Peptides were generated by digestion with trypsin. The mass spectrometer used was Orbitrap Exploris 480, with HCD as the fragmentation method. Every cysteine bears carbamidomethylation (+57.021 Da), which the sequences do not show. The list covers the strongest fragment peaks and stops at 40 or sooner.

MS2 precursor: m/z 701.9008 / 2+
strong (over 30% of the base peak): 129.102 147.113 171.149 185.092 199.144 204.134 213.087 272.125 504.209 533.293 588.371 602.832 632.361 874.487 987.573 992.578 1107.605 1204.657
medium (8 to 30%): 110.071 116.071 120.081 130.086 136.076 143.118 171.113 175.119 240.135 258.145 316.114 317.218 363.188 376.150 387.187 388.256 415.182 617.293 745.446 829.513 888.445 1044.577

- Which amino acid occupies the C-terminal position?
  K (lysine).

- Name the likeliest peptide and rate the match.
  VVPDYQLSLAIGK
P(correct): 0.99

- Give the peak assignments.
  171.149 -> a2 | 213.087 -> PD internal | 602.832 -> y11++ | 204.134 -> y2 | 588.371 -> y6 | 992.578 -> y9 | 1107.605 -> y10 | 1204.657 -> y11 | 129.102 -> y1-H2O | 504.209 -> PDYQ internal | 147.113 -> y1 | 199.144 -> b2 | 185.092 -> PD-CO internal | 143.118 -> IG-CO internal | 136.076 -> imm Y | 376.150 -> PDY internal | 317.218 -> y3 | 829.513 -> y8 | 388.256 -> y4 | 617.293 -> PDYQL internal | 171.113 -> IG internal | 130.086 -> y1-NH3

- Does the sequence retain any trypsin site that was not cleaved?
  Zero missed sites.

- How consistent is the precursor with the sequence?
  The m/z calculates to 701.9007, so the error is +0.2 ppm.

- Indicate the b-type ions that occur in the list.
  b2.

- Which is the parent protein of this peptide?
  Transcription termination/antitermination protein NusA (nusA, A0A857DFZ6), residues 307 to 319.